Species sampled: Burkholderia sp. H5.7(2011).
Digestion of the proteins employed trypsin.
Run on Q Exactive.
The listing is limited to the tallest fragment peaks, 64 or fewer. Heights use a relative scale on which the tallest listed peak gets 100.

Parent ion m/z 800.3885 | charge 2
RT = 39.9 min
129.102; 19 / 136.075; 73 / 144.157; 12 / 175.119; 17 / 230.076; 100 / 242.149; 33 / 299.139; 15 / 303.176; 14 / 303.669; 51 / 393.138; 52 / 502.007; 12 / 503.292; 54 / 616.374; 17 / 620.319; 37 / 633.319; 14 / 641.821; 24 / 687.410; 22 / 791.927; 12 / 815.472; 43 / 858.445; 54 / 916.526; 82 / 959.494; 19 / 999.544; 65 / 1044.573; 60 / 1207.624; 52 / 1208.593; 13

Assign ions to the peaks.
  175.119 y(1) +R
  303.176 y(3) +AG
  503.292 y(5) +SI
  616.374 y(6) +L
  687.410 y(7) +A
  815.472 y(8) +Q
  916.526 y(9) +T
  1044.573 y(10) +Q
  1207.624 y(11) +Y
  230.076 b(2) +DN
  393.138 b(3) +Y
  242.149 int(IAG)
  136.075 imm. Y

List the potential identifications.
DNYYQTQALSIAGR
Match probability: 99%